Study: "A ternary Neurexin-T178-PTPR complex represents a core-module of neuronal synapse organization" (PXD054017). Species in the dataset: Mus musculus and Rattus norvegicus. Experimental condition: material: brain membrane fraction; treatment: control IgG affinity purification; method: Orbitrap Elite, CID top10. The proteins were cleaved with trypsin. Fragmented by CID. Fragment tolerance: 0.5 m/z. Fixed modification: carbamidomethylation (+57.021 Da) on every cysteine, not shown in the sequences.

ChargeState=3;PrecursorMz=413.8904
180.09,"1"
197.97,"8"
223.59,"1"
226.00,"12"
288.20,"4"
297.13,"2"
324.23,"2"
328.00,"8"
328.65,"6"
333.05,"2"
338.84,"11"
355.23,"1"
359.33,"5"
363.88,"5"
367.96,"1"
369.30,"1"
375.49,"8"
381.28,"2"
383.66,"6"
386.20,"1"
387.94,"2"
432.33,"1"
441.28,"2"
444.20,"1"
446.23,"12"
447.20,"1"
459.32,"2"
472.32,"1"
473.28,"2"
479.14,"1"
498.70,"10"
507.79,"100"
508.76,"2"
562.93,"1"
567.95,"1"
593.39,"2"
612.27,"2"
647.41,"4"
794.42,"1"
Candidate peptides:
1. D[-18.0106]QPRPAFSAIR (confidence 0.80)
Observed mass: 1238.649 Da
Peaks accounted for:
y2 288.20
y3 359.33
y4 446.23
y5 593.39
y7++ 381.28
y9++ 507.79
y9+++ 338.84
b2 226.00
b6 647.41
y9-H2O++ 498.70
a2 197.97
y4 M+1 447.20